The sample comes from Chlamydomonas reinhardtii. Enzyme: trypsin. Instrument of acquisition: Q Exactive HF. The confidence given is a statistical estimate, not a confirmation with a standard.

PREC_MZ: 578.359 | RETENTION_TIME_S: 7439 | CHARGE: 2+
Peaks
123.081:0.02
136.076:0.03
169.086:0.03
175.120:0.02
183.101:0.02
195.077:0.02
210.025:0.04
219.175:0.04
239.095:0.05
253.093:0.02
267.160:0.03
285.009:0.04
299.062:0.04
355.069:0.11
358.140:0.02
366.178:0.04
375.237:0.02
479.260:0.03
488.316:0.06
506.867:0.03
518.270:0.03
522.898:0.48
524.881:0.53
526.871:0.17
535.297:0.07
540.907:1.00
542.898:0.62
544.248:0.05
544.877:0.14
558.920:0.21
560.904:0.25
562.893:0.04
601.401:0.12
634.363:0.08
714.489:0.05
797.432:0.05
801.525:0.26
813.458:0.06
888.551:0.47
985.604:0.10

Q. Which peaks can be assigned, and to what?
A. {"y1": 175.12, "y3": 375.24, "y4": 488.32, "y5": 601.40, "y6": 714.49, "y7": 801.53, "y8": 888.55, "y9": 985.60}

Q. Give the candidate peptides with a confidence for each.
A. GLPSSLLLLSR, probability 99%